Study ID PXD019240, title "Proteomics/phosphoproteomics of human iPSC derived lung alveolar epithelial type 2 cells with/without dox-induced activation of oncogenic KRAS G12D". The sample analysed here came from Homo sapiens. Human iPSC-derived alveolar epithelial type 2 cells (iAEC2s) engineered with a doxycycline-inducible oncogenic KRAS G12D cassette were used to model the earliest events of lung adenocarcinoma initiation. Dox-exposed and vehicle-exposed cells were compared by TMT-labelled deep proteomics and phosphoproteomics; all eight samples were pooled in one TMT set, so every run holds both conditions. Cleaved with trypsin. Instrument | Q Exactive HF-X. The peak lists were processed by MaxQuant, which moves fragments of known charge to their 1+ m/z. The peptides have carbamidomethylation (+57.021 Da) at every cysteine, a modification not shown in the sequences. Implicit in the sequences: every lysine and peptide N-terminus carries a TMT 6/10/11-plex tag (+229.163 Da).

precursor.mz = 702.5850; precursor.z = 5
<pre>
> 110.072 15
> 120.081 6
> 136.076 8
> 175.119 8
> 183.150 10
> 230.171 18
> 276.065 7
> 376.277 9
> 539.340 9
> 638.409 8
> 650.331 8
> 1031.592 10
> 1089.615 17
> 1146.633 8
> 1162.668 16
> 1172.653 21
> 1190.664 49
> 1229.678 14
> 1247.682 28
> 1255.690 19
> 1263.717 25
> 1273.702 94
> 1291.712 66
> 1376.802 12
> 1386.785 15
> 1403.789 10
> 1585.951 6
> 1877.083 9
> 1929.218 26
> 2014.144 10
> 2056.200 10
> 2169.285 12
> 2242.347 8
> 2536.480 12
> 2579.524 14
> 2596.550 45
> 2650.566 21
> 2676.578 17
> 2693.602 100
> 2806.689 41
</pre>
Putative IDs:
1) TLKLTTPTYGDLNHLVSATMSGVTTCLR (prob. 0.60)
Observed mass: 3507.889 Da
Annotation: 110.07 (immonium H), 136.08 (immonium Y), 175.12 (y1), 230.17 (whole tag), 650.33 (y5), 1877.08 (b13), 2014.14 (b14)